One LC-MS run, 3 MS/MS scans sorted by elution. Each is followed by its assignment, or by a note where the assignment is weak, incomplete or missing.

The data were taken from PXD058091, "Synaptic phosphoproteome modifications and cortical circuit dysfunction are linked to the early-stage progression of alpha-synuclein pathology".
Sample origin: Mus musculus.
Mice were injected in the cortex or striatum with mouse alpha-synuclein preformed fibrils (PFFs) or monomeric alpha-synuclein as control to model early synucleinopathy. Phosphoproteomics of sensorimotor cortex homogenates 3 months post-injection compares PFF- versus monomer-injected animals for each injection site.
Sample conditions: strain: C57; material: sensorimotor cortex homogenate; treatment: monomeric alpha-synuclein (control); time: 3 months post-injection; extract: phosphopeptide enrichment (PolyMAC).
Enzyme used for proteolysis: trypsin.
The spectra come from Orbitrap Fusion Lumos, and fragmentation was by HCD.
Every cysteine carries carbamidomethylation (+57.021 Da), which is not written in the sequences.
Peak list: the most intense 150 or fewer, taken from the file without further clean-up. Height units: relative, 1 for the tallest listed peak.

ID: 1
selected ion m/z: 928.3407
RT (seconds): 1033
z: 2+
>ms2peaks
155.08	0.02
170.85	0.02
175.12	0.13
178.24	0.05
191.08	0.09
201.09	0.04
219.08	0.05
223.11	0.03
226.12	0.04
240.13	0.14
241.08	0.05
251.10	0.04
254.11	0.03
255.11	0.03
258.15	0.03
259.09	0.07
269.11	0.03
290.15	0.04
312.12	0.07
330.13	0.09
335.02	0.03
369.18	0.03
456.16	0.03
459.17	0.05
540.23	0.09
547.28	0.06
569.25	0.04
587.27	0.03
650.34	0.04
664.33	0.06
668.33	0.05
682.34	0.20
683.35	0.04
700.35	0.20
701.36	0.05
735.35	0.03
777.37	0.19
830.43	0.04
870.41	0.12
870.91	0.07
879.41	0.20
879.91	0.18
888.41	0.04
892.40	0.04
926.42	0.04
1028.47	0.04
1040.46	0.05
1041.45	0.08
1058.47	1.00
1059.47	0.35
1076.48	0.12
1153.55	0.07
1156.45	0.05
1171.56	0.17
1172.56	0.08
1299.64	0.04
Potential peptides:
#1 SMGS[+79.9663]QEDDSGNKPSSYS | moderate
#2 S[+79.9663]MGSQEDDSGNKPSSYS | very weak
Protein: COP9 signalosome complex subunit 3 (Cops3, O88543)
Species: Mus musculus
Annotated peaks, taking the likeliest candidate:
- 269.11: y(2)
- 540.23: y(5)
- 668.33: y(6)
- 926.42: y(9)
- 1041.45: y(10)
- 1156.45: y(11)
- 219.08: b(2)
- 251.10: y(2)-H2O
- 191.08: a(2)

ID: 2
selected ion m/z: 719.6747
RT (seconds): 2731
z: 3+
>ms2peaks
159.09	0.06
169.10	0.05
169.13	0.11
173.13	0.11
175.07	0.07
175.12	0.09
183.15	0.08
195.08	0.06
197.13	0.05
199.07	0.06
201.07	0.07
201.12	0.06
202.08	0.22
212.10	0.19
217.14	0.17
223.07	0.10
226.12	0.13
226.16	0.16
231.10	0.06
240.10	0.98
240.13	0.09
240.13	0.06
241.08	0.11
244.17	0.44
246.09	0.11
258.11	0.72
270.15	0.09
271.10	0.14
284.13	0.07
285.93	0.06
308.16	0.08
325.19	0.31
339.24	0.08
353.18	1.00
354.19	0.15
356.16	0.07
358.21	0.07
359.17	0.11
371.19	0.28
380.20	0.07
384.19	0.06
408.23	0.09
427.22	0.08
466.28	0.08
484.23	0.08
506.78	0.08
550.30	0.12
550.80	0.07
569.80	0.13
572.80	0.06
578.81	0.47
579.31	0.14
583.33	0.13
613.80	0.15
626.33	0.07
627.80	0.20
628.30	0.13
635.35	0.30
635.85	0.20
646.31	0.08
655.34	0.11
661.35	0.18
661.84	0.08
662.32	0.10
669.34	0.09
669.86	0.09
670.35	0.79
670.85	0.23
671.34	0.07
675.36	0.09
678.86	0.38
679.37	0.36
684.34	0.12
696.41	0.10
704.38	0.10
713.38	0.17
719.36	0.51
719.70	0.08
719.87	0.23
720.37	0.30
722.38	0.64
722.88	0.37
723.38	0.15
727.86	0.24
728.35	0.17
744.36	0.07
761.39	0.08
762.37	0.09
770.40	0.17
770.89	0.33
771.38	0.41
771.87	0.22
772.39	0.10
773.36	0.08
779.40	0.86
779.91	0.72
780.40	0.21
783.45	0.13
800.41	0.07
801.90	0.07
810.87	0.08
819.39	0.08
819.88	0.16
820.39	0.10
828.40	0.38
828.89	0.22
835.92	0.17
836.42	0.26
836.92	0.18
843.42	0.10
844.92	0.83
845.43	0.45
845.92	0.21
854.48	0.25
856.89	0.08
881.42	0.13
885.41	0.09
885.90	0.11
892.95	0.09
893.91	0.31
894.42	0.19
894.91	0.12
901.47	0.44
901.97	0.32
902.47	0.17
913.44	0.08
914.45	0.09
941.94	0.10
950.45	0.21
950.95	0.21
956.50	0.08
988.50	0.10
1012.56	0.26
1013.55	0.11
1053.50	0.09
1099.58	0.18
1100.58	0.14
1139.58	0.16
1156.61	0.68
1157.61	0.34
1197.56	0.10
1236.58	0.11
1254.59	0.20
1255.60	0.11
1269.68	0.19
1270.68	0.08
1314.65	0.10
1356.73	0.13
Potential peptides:
#1 EQLMNSSLGSGTASLRS[+79.9663]NPK | very strong
Elemental formula: C84H146N27O35PS
Protein: Disks large homolog 4 (Dlg4, Q62108)
Species: Mus musculus
Order not shown by the fragments: E1-Q2, S10-G11, T12-A13, S14-S17, P19-K20
Annotated peaks:
- 244.17: y(2)
- 358.21: y(3)
- 881.42: y(7)
- 1053.50: y(9)
- 1197.56: y(11)
- 1254.59: y(12)
- 627.80: y(12) 2+
- 684.34: y(13) 2+
- 727.86: y(14) 2+
- 771.38: y(15) 2+
- 828.40: y(16) 2+
- 893.91: y(17) 2+
- 950.45: y(18) 2+
- 258.11: b(2)
- 371.19: b(3)
- 226.16: y(2)-H2O
- 427.22: y(4)-H3PO4
- 583.33: y(5)-H3PO4
- 696.41: y(6)-H3PO4
- 783.45: y(7)-H3PO4
- 854.48: y(8)-H3PO4
- 1012.56: y(10)-H3PO4
- 506.78: y(10)-H3PO4 2+
- 1099.58: y(11)-H3PO4
- 550.30: y(11)-H3PO4 2+
- 1156.61: y(12)-H3PO4
- 1236.58: y(12)-H2O
- 578.81: y(12)-H3PO4 2+
- 1269.68: y(13)-H3PO4
- 635.35: y(13)-H3PO4 2+
- 1356.73: y(14)-H3PO4
- 678.86: y(14)-H3PO4 2+
- 722.38: y(15)-H3PO4 2+
- 762.37: y(15)-H2O 2+
- 779.40: y(16)-H3PO4 2+
- 819.39: y(16)-H2O 2+
- 819.88: y(16)-NH3 2+
- 844.92: y(17)-H3PO4 2+
- 901.47: y(18)-H3PO4 2+
- 941.94: y(18)-NH3 2+
- 240.10: b(2)-H2O
- 241.08: b(2)-NH3
- 353.18: b(3)-H2O
- 484.23: b(4)-H2O
- 885.41: b(8)-H2O
- 173.13: SL-CO internal
- 175.07: SS internal
- 201.12: SL internal
- 202.08: NS internal
- 212.10: NP internal
- 246.09: MN internal
- 359.17: LMN internal
- 354.19: b(3)-H2O M+1
- 550.80: y(11)-H3PO4 2+ M+1
- 579.31: y(12)-H3PO4 2+ M+1
- 628.30: y(12) 2+ M+1
- 635.85: y(13)-H3PO4 2+ M+1
- 679.37: y(14)-H3PO4 2+ M+1
- 722.88: y(15)-H3PO4 2+ M+1
- 779.91: y(16)-H3PO4 2+ M+1
- 780.40: y(16)-H3PO4 2+ M+2
- 828.89: y(16) 2+ M+1
- 845.43: y(17)-H3PO4 2+ M+1
- 845.92: y(17)-H3PO4 2+ M+2
- 894.42: y(17) 2+ M+1
- 894.91: y(17) 2+ M+2
- 901.97: y(18)-H3PO4 2+ M+1
- 902.47: y(18)-H3PO4 2+ M+2
- 950.95: y(18) 2+ M+1
- 1013.55: y(10)-H3PO4 M+1
- 1100.58: y(11)-H3PO4 M+1
- 1157.61: y(12)-H3PO4 M+1
- 1255.60: y(12) M+1
- 1270.68: y(13)-H3PO4 M+1

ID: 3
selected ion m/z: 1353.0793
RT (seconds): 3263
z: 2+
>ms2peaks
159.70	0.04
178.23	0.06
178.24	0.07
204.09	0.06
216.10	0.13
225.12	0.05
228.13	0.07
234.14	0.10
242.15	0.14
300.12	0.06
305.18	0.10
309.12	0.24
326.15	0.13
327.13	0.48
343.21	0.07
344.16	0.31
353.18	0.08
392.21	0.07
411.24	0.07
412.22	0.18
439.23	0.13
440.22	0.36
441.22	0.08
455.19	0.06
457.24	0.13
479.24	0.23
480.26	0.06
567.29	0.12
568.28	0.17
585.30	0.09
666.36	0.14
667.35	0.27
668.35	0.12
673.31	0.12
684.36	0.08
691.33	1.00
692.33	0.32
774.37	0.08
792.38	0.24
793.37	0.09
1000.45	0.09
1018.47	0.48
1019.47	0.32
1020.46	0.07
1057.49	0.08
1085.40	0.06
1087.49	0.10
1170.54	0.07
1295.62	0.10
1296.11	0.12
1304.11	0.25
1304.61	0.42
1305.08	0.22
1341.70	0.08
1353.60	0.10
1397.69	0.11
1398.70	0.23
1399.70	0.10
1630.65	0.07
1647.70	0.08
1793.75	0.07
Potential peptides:
#1 QSQIQVFEDGADTTS[+79.9663]PETPDSSASK | strong
Elemental formula: C108H170N29O50P
Protein: Dynactin subunit 1 (Dctn1, O08788)
Species: Mus musculus
Order not shown by the fragments: Q1-S2, F7-D9, G10-S15, P16-E17, P19-D20, S24-K25
Annotated peaks:
- 234.14: y(2)
- 305.18: y(3)
- 392.21: y(4)
- 479.24: y(5)
- 691.33: y(7)
- 792.38: y(8)
- 1018.47: y(10)
- 1630.65: y(16)
- 216.10: b(2)
- 344.16: b(3)
- 457.24: b(4)
- 585.30: b(5)
- 684.36: b(6)
- 673.31: y(7)-H2O
- 774.37: y(8)-H2O
- 1000.45: y(10)-H2O
- 1087.49: y(11)-H3PO4
- 1647.70: y(17)-H3PO4
- 326.15: b(3)-H2O
- 327.13: b(3)-NH3
- 439.23: b(4)-H2O
- 440.22: b(4)-NH3
- 567.29: b(5)-H2O
- 568.28: b(5)-NH3
- 666.36: b(6)-H2O
- 667.35: b(6)-NH3
- 1057.49: b(9)-H2O
- 228.13: QV internal
- 242.15: QI internal
- 300.12: PDS internal
- 441.22: b(4)-NH3 M+1
- 668.35: b(6)-NH3 M+1
- 692.33: y(7) M+1
- 1019.47: y(10) M+1